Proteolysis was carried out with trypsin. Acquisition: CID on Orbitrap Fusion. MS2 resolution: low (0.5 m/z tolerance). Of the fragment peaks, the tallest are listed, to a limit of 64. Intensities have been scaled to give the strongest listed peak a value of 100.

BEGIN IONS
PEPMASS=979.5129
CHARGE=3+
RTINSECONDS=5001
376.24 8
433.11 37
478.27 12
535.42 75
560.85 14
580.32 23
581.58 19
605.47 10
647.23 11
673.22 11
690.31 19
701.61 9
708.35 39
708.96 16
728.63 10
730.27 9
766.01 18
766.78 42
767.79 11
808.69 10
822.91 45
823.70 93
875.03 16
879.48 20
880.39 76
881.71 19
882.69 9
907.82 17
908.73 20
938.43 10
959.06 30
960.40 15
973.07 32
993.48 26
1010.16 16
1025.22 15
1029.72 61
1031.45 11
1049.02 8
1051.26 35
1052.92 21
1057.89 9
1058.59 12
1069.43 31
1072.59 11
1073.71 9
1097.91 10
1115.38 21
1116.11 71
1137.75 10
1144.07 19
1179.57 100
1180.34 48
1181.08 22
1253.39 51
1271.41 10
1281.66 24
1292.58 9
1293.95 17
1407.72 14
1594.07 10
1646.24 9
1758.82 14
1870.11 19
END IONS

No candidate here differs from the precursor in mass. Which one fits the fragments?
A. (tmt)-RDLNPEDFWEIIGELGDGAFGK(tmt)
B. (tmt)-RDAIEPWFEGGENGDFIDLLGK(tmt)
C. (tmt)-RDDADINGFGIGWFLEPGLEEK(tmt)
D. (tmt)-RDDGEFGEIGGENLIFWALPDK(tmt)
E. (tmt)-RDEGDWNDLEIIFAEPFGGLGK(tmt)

A, (tmt)-RDLNPEDFWEIIGELGDGAFGK(tmt). Number of matched b and y ions: 21 for A, 5 for B, 5 for C, 3 for D and 3 for E.

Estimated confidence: confident, 99%
Ions assigned: y(1) at 376.24, y(2) at 433.11, y(3) at 580.32, y(5) at 708.35, y(7) at 880.39, y(8) at 993.48, y(10) at 1179.57, y(11) at 1292.58, y(11)^2 at 647.23, b(7) at 1069.43, b(7)^2 at 535.42, b(10)^2 at 766.78, b(11)^2 at 822.91, b(12)^2 at 879.48, b(13)^2 at 907.82, b(16)^2 at 1057.89, b(17)^2 at 1115.38, y(5)-18 at 690.31, b(16)-17^2 or b(16)-18^2 at 1049.02